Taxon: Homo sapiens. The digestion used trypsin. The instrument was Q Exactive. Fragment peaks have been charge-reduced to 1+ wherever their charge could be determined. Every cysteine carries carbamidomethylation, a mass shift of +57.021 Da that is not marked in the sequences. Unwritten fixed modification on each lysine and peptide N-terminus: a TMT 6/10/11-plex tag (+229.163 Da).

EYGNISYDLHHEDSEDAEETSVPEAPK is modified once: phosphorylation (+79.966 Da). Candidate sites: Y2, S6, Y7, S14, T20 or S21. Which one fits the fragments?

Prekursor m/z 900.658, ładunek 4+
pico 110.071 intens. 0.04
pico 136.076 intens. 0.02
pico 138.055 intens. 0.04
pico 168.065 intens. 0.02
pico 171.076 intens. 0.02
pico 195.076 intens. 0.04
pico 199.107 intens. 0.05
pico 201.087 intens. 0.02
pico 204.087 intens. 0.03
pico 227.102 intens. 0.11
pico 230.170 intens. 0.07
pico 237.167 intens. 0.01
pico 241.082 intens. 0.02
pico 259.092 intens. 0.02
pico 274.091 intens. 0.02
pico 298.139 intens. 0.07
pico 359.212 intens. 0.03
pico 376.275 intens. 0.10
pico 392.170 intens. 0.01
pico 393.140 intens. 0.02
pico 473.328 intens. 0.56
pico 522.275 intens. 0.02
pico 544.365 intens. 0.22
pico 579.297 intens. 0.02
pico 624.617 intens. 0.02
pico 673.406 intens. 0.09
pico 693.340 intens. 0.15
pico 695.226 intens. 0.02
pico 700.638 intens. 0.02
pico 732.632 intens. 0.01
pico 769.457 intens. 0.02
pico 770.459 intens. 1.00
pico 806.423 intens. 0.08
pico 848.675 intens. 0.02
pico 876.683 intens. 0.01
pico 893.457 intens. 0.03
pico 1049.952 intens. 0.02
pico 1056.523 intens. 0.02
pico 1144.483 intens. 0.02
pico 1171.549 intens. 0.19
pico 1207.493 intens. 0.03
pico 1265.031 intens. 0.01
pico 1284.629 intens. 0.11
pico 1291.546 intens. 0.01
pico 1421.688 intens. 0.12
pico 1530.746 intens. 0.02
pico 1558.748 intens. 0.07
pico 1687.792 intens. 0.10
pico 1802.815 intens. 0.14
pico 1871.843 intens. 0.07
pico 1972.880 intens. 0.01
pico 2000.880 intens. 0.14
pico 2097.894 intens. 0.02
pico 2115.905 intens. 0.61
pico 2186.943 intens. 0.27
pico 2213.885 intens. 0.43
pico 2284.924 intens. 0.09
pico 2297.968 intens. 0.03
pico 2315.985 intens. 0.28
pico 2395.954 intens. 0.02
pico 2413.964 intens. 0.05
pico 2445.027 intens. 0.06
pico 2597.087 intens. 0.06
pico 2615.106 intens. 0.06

b16 at 2213.885, b17 at 2284.924 and b18 at 2413.964 can be explained by S14 but not by T20. Judged by b8 at 1171.549, b13 at 1802.815 and y18 at 2315.985, the fit is to S14 and not to Y7. On the basis of b16 at 2213.885, b17 at 2284.924 and b18 at 2413.964, the site that fits is S14, not S21. The modification is on S14: EYGNISYDLHHEDS[Phospho]EDAEETSVPEAPK.

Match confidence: secure
Peak identities: 376.275 y1, 473.328 y2, 237.167 y2^2, 544.365 y3, 673.406 y4, 770.459 y5, 2315.985 y18, 359.212 b1, 522.275 b2, 579.297 b3, 693.340 b4, 806.423 b5, 893.457 b6, 1056.523 b7, 1171.549 b8, 1284.629 b9, 1421.688 b10, 1558.748 b11, 1687.792 b12, 1802.815 b13, 2213.885 b16, 2284.924 b17, 2413.964 b18, 1207.493 b18^2, 2297.968 y18-H2O, 1871.843 b14-H3PO4, 2000.880 b15-H3PO4, 2115.905 b16-H3PO4, 2186.943 b17-H3PO4, 2395.954 b18-H2O, 2445.027 b19-H3PO4, 1530.746 a11, 199.107 internal PE-CO, 201.087 internal AE, 227.102 internal PE, 241.082 internal EE-H2O, 259.092 internal EE, 298.139 internal PEA, 110.071 immonium H, 136.076 immonium Y, 230.170 tag ion